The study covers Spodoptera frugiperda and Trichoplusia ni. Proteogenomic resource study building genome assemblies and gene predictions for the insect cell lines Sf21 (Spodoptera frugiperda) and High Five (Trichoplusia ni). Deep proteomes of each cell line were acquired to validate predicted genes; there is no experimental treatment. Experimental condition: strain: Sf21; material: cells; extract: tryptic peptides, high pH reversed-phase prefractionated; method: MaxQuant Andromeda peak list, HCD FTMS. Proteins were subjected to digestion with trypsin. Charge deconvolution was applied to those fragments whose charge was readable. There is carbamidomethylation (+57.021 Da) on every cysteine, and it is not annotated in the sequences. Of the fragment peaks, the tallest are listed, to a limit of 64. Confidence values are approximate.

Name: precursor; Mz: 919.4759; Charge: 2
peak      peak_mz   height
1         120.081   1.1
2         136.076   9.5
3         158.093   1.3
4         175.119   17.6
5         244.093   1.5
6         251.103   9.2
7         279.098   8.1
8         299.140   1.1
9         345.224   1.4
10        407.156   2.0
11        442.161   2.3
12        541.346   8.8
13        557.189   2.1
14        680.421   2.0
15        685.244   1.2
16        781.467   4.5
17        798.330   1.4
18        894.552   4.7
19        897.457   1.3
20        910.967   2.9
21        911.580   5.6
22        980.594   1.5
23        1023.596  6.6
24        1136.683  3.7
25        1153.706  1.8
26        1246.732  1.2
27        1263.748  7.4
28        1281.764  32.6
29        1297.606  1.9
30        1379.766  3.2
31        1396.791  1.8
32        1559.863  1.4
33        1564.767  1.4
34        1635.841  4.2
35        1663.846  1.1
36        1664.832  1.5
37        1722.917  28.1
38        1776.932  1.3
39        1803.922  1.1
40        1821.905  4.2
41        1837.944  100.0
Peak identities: y1 = 175.119; y3 = 345.224; y5 = 541.346; y8 = 911.580; y10 = 1153.706; y11 = 1281.764; y12 = 1396.791; y13 = 1559.863; y14 = 1722.917; b2 = 279.098; b3 = 442.161; b4 = 557.189; b5 = 685.244; b6 = 798.330; b10 = 1297.606; b13 = 1564.767; b14 = 1663.846; y1-NH3 = 158.093; y6-NH3 = 680.421; y7-NH3 = 781.467; y8-NH3 = 894.552; y9-NH3 = 1023.596; y10-NH3 = 1136.683; y11-H2O = 1263.748; y12-NH3 = 1379.766; a2 = 251.103; a14 = 1635.841; precursor-NH3++ = 910.967; precursor = 1837.944; internal-DQ = 244.093; internal-YDQ = 407.156; imm. Y = 136.076
Proposed peptide: DYYDQLELTRPVAVR [99%]
Modifications: none; Precursor error: +0.1 ppm; Bond coverage: 11 of 14; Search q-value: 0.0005; Neutral mass: 1836.937 Da; Order not fixed by the main ion series: L8-R10, P11-V12